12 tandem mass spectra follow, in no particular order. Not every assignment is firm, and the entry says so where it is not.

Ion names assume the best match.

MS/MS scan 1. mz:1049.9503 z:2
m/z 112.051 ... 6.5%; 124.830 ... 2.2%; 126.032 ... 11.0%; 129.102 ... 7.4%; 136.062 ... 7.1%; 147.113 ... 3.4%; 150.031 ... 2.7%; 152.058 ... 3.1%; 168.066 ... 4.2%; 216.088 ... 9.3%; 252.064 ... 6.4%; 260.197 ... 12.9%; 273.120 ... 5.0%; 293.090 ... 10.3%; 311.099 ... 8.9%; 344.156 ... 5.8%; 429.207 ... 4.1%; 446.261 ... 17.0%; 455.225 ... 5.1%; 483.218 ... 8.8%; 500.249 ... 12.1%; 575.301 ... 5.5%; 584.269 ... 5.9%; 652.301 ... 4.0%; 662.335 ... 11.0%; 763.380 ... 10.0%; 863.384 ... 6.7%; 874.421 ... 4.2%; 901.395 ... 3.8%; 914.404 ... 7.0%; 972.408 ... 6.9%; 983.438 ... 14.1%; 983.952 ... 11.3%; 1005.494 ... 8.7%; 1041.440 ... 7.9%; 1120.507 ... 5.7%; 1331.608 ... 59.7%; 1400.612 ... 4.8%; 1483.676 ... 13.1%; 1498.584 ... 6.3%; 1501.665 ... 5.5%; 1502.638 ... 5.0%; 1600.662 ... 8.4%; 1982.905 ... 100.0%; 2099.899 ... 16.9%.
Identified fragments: 129.102 [a2], 147.113 [y1], 260.197 [y2], 273.120 [internal-TGN], 344.156 [internal-NQT], 429.207 [b5], 446.261 [y4], 483.218 [b6-NH3], 500.249 [b6], 575.301 [y5], 584.269 [b7-NH3], 662.335 [y6], 763.380 [y7], 874.421 [y8-NH3], 1005.494 [y9], 1041.440 [precursor-NH3^2], 1120.507 [y10], 1331.608 [y12], 1400.612 [y13-H3PO4], 1498.584 [y13], 1501.665 [y14-H3PO4]
Leading candidate: GVTGNATS[+79.9663]PNDNQTSEGEIK - 99%
Mods: phosphorylation on S8
Molecular formula: C80H132N25O39P
Bond coverage: 12 of 19
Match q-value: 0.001

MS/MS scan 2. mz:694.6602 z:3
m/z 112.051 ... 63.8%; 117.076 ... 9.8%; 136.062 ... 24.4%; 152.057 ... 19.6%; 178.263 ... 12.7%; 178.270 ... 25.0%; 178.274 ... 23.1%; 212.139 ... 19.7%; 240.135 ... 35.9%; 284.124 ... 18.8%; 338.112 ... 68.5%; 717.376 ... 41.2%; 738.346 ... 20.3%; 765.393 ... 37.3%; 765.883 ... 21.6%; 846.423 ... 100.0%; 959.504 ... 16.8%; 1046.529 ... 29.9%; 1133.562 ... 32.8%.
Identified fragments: 240.135 [b3-H3PO4], 284.124 [internal-PAD], 338.112 [b3], 717.376 [y6], 738.346 [b8-H3PO4], 765.393 [y14^2], 846.423 [y7], 959.504 [y8], 1046.529 [y9], 1133.562 [y10]
Leading candidate: S[+79.9663]AVSQPADLSSLEAQIEEK - 90%
Mods: phosphorylation on S1
Molecular formula: C84H141N22O37P
Bond coverage: 7 of 18
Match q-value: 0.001

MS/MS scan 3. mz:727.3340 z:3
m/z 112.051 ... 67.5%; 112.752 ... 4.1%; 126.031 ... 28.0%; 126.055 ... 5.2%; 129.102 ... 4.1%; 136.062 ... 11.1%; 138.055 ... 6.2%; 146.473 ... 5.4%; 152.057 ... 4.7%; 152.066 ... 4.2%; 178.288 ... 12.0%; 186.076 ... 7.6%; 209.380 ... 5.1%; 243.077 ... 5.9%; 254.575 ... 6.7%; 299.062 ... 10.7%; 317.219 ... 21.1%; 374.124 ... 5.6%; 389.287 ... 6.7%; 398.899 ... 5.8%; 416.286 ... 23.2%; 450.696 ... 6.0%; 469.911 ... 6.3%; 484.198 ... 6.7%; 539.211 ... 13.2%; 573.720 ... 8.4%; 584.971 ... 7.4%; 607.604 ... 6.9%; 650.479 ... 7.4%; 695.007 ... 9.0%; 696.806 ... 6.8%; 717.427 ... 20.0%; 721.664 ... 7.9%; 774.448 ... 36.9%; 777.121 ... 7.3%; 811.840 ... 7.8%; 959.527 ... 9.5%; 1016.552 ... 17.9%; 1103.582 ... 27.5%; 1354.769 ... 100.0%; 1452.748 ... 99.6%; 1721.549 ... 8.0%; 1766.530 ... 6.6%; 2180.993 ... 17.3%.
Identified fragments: 129.102 [y1-H2O], 317.219 [y3], 416.286 [y4], 539.211 [b9^2], 573.720 [b10-H2O^2], 717.427 [y7], 721.664 [precursor-NH3^3], 774.448 [y8], 959.527 [y10], 1016.552 [y11], 1103.582 [y12]
Leading candidate: [+42.0106]-S[+79.9663]HRNSTSGQSGGQGPGFVGIK - 45% or [+42.0106]-SHRNSTS[+79.9663]GQSGGQGPGFVGIK - 20% or [+42.0106]-SHRNS[+79.9663]TSGQSGGQGPGFVGIK - 15% or [+42.0106]-SHRNST[+79.9663]SGQSGGQGPGFVGIK - 10%
Positional isomers that this scan does not fully resolve.

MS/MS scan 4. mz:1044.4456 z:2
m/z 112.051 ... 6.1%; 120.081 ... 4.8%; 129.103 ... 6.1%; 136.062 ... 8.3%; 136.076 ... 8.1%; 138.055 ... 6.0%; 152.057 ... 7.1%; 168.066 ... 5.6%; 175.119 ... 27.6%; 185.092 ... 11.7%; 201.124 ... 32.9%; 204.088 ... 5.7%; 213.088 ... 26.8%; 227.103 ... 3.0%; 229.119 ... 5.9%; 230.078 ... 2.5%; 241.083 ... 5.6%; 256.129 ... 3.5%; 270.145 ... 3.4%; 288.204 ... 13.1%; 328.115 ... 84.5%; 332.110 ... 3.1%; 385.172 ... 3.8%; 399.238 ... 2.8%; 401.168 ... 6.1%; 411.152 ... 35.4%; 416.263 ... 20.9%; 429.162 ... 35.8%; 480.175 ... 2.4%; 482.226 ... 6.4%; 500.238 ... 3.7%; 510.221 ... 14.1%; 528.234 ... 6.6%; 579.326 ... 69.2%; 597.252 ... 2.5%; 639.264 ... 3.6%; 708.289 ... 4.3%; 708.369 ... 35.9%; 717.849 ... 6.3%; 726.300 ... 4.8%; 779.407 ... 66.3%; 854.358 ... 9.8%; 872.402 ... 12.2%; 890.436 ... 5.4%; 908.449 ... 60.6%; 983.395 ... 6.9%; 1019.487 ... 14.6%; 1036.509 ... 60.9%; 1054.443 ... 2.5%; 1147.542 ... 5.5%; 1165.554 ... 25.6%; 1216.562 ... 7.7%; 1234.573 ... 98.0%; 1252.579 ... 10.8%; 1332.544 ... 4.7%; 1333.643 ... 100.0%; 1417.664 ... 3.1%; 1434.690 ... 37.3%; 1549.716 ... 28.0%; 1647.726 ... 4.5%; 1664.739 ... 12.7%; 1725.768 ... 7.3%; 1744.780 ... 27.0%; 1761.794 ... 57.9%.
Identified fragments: 136.076 [imm. Y], 175.119 [y1], 185.092 [internal-PD-CO], 201.124 [a2], 213.088 [internal-PD], 229.119 [b2], 288.204 [y2], 328.115 [internal-PDD], 332.110 [internal-DDT], 399.238 [y3-NH3], 416.263 [y3], 429.162 [internal-PDDT], 528.234 [internal-PDDTV], 579.326 [y4], 639.264 [b6-H2O], 708.369 [y5], 717.849 [y12-H3PO4^2], 779.407 [y6], 890.436 [y7-H2O], 908.449 [y7], 1019.487 [y8-NH3], 1036.509 [y8], 1147.542 [y9-H2O], 1165.554 [y9], 1234.573 [y10-H3PO4], 1332.544 [y10], 1333.643 [y11-H3PO4], 1434.690 [y12-H3PO4], 1549.716 [y13-H3PO4], 1664.739 [y14-H3PO4], 1761.794 [y15-H3PO4]
Leading candidate: DLPDDTVS[+79.9663]EQEAEYQIR - 99%
Mods: phosphorylation on S8
Molecular formula: C84H131N22O38P
Bond coverage: 11 of 16

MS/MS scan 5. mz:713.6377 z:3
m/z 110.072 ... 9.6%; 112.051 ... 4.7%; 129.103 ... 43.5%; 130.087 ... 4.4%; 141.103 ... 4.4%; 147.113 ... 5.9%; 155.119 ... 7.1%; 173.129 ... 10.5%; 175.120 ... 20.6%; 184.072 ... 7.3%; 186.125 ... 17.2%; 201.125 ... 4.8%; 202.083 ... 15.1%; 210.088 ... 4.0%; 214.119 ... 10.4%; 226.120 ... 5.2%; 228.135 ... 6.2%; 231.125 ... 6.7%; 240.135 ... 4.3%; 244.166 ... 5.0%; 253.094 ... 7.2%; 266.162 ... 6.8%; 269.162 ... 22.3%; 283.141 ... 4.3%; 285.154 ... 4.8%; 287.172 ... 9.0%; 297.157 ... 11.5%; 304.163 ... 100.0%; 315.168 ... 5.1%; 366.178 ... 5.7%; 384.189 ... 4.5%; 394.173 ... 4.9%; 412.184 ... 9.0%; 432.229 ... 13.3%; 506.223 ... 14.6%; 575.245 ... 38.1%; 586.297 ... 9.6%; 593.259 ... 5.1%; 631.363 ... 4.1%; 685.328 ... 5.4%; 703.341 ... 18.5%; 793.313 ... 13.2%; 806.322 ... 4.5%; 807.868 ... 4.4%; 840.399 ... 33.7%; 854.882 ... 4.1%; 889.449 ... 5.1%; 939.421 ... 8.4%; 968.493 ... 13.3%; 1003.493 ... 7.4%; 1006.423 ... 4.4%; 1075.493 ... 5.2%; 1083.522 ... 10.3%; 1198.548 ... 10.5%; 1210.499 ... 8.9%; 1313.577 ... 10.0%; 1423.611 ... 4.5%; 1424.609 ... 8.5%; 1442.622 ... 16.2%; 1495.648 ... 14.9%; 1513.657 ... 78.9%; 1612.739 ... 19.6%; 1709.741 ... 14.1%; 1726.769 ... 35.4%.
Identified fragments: 110.072 [imm. H], 173.129 [internal-SI-CO], 175.120 [y1], 184.072 [b3-H2O], 186.125 [internal-NV-CO], 201.125 [internal-SI], 202.083 [b3], 214.119 [internal-NV], 228.135 [internal-IN], 266.162 [internal-KH], 287.172 [a4], 297.157 [b4-H2O], 304.163 [y2], 315.168 [b4], 412.184 [b5-NH3], 506.223 [y4], 575.245 [y5-H3PO4], 703.341 [y6-H3PO4], 806.322 [y13^2], 840.399 [y7-H3PO4], 968.493 [y8-H3PO4], 1083.522 [y9-H3PO4], 1198.548 [y10-H3PO4], 1313.577 [y11-H3PO4], 1442.622 [y12-H3PO4], 1513.657 [y13-H3PO4], 1612.739 [y14-H3PO4], 1726.769 [y15-H3PO4]
Leading candidate: GGSINVAEDDDKHKS[+79.9663]SDER - 95%
Mods: phosphorylation on S15
Molecular formula: C81H132N27O39P
Bond coverage: 6 of 18
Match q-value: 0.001

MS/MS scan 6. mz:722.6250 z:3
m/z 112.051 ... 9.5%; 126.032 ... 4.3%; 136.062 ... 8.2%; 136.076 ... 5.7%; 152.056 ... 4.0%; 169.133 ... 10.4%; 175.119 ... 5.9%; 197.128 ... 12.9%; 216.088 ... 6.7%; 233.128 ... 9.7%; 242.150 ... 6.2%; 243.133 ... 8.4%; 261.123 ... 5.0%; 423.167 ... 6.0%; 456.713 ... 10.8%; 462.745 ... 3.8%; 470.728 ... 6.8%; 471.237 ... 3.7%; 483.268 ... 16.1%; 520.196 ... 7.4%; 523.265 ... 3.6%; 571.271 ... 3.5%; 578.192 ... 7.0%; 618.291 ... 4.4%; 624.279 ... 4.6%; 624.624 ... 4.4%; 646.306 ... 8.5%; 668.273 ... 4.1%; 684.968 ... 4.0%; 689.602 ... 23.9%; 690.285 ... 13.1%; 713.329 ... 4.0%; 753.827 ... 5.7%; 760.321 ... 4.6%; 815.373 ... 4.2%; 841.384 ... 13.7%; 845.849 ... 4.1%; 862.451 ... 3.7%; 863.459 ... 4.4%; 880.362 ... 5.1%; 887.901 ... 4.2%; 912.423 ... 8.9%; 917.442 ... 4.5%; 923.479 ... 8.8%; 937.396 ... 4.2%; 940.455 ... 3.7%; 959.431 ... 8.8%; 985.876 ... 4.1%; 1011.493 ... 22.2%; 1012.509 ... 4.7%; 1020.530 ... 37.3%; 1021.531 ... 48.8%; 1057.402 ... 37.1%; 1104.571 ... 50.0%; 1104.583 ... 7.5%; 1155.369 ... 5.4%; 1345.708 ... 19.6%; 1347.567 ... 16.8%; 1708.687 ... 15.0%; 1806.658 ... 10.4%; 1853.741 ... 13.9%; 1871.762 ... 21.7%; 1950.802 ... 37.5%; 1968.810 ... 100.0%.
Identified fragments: 136.076 [imm. Y], 169.133 [a2], 175.119 [y1], 197.128 [b2], 470.728 [b8^2], 578.192 [y9^2], 689.602 [y17^3], 713.329 [internal-PYSDIH], 753.827 [y13-H3PO4^2], 940.455 [b8], 1011.493 [b9], 1057.402 [y9-H3PO4], 1155.369 [y9], 1708.687 [y15-H3PO4], 1806.658 [y15], 1871.762 [y16-H3PO4], 1968.810 [y17-H3PO4]
Leading candidate: VPYSDIHQAPSS[+79.9663]AT[+79.9663]TM[+15.9949]ER - 20% or VPYSDIHQAPSS[+79.9663]ATT[+79.9663]M[+15.9949]ER - 20% or VPYSDIHQAPS[+79.9663]SAT[+79.9663]TM[+15.9949]ER - 15% or VPYSDIHQAPS[+79.9663]S[+79.9663]ATTM[+15.9949]ER - 15%
Positional isomers that this scan does not fully resolve.

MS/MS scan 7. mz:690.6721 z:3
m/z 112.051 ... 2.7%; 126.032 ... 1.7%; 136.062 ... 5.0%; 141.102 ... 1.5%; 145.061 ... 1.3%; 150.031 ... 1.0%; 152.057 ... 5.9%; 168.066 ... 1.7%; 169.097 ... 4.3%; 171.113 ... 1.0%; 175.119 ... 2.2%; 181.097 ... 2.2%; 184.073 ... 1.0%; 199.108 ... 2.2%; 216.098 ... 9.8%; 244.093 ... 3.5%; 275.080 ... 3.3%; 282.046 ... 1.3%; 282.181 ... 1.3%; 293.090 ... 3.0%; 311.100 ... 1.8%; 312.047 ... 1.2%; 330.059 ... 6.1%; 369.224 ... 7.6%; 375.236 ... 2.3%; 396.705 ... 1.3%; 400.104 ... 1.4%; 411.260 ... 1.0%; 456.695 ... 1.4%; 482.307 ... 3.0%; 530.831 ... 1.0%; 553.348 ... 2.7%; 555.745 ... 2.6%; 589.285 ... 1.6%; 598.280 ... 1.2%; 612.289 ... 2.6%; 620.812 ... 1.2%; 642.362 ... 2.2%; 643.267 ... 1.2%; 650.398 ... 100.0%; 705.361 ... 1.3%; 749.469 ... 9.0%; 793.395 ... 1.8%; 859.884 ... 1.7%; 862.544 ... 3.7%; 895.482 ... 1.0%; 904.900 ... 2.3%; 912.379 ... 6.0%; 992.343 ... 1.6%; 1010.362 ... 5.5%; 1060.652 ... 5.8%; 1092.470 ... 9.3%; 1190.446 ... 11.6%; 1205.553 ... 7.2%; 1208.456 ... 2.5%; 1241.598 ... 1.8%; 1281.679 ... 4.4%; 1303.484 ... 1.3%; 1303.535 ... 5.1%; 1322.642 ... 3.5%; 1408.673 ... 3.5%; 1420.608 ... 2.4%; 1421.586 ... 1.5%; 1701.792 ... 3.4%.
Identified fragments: 141.102 [internal-PA-CO], 169.097 [internal-PA], 171.113 [internal-PT-CO], 175.119 [y1], 181.097 [internal-PT-H2O], 184.073 [b2-H3PO4], 199.108 [internal-PT], 216.098 [internal-SQ], 282.046 [b2], 282.181 [internal-PAL], 369.224 [y3], 375.236 [y7^2], 411.260 [internal-PTIV], 456.695 [b9-H3PO4^2], 482.307 [y4], 530.831 [y10^2], 553.348 [y5], 555.745 [b11-H3PO4^2], 612.289 [b12-H3PO4^2], 650.398 [y6], 749.469 [y7], 862.544 [y8], 912.379 [b9-H3PO4], 992.343 [b9-H2O], 1010.362 [b9], 1060.652 [y10], 1190.446 [b11-H2O], 1208.456 [b11], 1303.535 [b12-H2O], 1322.642 [b13-H3PO4], 1420.608 [b13], 1701.792 [b16]
Leading candidate: NS[+79.9663]STSTHSQPTIVPALPPR - 70% or NSSTS[+79.9663]THSQPTIVPALPPR - 10% or NSS[+79.9663]TSTHSQPTIVPALPPR - 5% or NSST[+79.9663]STHSQPTIVPALPPR - 5%
Positional isomers that this scan does not fully resolve.

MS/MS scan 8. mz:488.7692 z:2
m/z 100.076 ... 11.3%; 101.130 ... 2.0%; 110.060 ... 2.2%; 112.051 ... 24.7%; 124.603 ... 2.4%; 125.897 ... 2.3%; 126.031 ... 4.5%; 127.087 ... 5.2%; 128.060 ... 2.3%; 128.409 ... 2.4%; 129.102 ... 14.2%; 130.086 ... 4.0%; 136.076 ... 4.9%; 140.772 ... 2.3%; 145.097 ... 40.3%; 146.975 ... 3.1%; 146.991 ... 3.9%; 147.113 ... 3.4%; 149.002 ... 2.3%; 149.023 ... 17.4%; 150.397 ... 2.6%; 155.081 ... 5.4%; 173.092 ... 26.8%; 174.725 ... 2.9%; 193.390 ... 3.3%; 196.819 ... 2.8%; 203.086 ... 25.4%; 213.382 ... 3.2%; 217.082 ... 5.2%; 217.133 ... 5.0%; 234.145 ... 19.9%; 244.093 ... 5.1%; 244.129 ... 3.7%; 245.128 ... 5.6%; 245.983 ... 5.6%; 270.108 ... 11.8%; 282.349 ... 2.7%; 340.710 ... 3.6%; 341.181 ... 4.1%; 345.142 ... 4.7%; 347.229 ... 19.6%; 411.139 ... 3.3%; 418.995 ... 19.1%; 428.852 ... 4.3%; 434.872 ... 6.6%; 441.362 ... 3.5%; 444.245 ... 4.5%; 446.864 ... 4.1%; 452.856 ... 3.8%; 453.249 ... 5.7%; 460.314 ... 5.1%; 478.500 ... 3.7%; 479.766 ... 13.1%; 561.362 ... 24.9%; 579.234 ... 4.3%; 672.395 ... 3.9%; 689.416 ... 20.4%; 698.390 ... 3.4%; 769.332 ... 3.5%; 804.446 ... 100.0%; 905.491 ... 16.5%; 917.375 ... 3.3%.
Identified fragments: 129.102 [y1-H2O], 130.086 [y1-NH3], 145.097 [a2], 147.113 [y1], 155.081 [b2-H2O], 173.092 [b2], 217.082 [internal-TD], 234.145 [y2], 244.093 [internal-DQ], 270.108 [b3-H2O], 345.142 [internal-TDQ], 347.229 [y3], 444.245 [y8-H2O^2], 453.249 [y8^2], 460.314 [y4], 479.766 [precursor-H2O^2], 561.362 [y5], 672.395 [y6-NH3], 689.416 [y6], 804.446 [y7], 905.491 [y8]
Leading candidate: ATDQTLLSK - 99%
Mods: none
Molecular formula: C41H73N11O16
Bond coverage: 8 of 8
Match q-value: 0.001

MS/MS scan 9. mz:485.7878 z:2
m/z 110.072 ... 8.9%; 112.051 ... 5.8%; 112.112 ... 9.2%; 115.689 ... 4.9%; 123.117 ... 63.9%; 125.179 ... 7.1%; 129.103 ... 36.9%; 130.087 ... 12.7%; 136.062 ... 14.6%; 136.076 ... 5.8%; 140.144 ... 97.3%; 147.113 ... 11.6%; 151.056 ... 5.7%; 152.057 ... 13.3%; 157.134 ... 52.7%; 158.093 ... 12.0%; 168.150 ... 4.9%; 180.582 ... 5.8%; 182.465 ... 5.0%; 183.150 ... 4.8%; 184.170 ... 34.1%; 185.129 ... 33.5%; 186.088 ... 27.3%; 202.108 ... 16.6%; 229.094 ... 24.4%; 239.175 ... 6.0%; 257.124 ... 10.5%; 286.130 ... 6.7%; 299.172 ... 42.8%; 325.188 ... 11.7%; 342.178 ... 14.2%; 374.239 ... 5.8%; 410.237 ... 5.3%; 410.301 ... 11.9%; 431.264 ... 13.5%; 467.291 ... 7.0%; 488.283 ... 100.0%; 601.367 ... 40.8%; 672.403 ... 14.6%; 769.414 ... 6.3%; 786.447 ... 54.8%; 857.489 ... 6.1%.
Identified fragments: 129.103 [y1-H2O], 130.087 [y1-NH3], 147.113 [y1], 157.134 [a2], 158.093 [internal-AN-CO], 185.129 [b2], 186.088 [internal-AN], 229.094 [internal-GGN], 257.124 [internal-ANA], 299.172 [b3], 342.178 [internal-LGGN], 374.239 [y3], 431.264 [y4], 488.283 [y5], 601.367 [y6], 672.403 [y7], 769.414 [y8-NH3], 786.447 [y8], 857.489 [y9]
Leading candidate: LANALGGNIK - 99%
Mods: none
Molecular formula: C42H75N13O13
Bond coverage: 8 of 9
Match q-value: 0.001

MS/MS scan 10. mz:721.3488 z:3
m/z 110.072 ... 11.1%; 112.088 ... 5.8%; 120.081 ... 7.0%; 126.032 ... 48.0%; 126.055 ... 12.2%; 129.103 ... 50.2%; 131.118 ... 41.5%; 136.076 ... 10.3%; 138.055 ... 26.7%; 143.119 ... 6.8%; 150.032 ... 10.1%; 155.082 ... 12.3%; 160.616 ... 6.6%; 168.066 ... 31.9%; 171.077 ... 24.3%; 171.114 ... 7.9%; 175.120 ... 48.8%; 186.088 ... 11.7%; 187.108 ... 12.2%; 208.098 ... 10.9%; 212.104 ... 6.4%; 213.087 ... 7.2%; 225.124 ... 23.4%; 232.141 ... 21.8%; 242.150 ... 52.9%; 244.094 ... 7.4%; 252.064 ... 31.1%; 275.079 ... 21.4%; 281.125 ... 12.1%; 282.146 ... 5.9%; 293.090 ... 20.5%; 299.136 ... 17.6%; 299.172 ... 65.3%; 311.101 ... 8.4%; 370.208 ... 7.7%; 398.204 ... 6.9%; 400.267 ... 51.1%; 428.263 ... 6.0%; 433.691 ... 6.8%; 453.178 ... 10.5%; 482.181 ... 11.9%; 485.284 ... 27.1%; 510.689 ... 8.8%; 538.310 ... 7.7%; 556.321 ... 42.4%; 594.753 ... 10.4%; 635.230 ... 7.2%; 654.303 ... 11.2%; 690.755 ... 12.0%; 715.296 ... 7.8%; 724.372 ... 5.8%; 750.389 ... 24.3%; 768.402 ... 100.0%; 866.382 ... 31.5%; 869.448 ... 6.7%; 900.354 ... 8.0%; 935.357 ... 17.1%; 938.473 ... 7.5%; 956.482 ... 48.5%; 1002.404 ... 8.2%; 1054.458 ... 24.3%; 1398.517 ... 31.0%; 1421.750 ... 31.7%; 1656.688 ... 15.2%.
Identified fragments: 112.088 [imm. R-NH3], 143.119 [internal-GL-CO], 171.114 [internal-GL], 175.120 [y1], 186.088 [internal-QG], 187.108 [internal-VS], 212.104 [internal-NP], 213.087 [internal-PD], 225.124 [b2-NH3], 242.150 [b2], 281.125 [internal-NPS-H2O], 282.146 [b3-NH3], 299.136 [internal-NPS], 299.172 [b3], 370.208 [internal-QGLA], 398.204 [internal-PSNV], 400.267 [y3], 433.691 [y7^2], 556.321 [y5-H3PO4], 654.303 [y5], 768.402 [y7-H3PO4], 866.382 [y7], 869.448 [y8-H3PO4], 956.482 [y9-H3PO4], 1054.458 [y9]
Leading candidate: LQGLANNPSNVSTPDSS[+79.9663]PKR - 80% or LQGLANNPSNVSTPDS[+79.9663]SPKR - 10%
Positional isomers that this scan does not fully resolve.

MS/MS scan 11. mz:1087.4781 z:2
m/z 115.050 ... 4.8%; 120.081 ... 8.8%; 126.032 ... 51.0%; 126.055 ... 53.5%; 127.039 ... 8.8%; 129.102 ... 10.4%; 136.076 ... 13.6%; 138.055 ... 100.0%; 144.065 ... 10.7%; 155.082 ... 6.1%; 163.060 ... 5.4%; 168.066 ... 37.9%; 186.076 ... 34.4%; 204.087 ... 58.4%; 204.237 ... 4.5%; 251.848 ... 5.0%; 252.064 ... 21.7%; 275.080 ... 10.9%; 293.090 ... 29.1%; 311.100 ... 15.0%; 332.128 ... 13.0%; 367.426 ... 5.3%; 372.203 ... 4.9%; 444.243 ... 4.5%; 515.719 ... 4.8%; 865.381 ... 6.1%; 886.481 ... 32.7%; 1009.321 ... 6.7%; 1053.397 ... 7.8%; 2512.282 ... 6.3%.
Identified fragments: -
Leading candidate: unknown

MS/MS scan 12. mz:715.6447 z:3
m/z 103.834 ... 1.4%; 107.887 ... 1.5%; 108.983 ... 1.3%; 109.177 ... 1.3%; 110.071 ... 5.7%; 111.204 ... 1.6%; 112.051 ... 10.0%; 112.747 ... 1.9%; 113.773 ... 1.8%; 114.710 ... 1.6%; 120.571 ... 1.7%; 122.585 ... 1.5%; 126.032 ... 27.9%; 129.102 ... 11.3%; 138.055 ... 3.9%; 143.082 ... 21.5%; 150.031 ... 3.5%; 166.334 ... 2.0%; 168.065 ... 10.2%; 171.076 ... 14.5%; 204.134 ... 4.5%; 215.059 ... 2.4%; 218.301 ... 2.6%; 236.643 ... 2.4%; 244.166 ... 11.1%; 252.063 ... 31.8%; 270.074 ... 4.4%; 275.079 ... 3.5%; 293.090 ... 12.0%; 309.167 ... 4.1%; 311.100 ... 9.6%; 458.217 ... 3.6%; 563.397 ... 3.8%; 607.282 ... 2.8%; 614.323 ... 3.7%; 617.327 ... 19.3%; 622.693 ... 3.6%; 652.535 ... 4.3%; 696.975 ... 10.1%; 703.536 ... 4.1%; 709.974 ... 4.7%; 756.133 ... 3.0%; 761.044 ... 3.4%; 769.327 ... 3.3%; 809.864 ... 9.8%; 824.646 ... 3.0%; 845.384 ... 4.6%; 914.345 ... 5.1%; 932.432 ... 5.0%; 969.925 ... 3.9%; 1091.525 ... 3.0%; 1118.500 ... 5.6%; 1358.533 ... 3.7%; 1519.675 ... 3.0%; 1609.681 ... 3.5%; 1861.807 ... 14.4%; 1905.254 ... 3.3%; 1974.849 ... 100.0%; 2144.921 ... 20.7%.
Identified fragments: -
Leading candidate: no confident match

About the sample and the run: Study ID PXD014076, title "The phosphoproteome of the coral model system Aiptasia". In terms of species, the sample is from Exaiptasia diaphana. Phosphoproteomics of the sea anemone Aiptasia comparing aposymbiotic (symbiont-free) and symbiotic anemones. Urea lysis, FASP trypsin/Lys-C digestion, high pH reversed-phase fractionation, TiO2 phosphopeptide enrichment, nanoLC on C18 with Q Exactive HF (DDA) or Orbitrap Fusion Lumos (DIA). Protease: trypsin. Charge deconvolution was applied to those fragments whose charge was readable.